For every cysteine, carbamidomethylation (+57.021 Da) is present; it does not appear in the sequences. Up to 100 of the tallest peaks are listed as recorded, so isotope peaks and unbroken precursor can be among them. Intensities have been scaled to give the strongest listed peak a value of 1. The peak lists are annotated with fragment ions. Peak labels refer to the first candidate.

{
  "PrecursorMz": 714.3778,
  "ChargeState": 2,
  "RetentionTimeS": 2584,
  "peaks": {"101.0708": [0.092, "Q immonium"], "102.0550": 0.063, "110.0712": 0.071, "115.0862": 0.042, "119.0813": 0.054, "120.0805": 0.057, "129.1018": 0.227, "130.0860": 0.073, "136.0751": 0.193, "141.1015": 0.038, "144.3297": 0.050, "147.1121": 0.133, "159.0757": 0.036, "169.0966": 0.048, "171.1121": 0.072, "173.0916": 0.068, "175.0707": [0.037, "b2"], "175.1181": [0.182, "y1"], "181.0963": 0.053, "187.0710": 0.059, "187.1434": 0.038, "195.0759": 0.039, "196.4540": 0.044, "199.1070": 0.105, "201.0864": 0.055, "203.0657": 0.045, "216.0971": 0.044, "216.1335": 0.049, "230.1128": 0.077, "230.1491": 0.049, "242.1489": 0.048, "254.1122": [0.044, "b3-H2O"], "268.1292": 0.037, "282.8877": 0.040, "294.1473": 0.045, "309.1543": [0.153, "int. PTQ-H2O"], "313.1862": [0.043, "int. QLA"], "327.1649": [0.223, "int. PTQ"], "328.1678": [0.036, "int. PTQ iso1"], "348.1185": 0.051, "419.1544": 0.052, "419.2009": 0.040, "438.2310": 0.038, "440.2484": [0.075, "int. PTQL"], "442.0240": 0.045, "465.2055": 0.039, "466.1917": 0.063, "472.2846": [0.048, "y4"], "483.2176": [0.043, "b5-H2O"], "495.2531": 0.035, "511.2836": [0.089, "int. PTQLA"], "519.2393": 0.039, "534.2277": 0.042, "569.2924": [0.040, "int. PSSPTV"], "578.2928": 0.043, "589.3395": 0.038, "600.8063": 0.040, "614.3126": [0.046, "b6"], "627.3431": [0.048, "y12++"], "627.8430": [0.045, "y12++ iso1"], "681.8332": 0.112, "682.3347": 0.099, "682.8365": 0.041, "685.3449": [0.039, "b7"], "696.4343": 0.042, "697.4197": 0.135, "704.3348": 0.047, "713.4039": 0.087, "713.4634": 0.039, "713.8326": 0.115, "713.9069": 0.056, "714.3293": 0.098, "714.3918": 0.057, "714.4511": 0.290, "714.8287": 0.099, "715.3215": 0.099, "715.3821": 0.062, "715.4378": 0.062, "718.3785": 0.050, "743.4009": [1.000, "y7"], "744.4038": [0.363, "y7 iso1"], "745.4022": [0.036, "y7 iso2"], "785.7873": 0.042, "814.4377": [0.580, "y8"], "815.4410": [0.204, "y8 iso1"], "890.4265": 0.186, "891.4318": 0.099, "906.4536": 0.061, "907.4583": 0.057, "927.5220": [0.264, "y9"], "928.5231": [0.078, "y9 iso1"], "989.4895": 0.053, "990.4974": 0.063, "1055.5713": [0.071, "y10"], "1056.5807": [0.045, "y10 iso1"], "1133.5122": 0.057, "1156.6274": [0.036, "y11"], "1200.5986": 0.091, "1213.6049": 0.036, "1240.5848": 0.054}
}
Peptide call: SSPTQLAPSSPTVR, probability 99%
Formula: C60H102N18O22
Monoisotopic mass: 1426.7416 Da
Mass error: -0.4 ppm
Matched intensity: 44%
Backbone bonds with an ion: 8 of 13
Protein match: Desmoplakin (DSP, A0A671Y523)
Position in protein: 2431-2444
Protein's organism: Sparus aurata
Observed mass: 1426.741 Da
Residues whose order the peaks leave open: P8-S10, P11-V13

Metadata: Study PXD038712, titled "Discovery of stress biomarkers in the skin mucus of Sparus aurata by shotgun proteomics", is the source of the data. Organism: Sparus aurata. Recorded for this sample: material: skin mucus; treatment: hypoxia. Peptides were produced with trypsin as the protease. Mass spectrometer used: Q Exactive.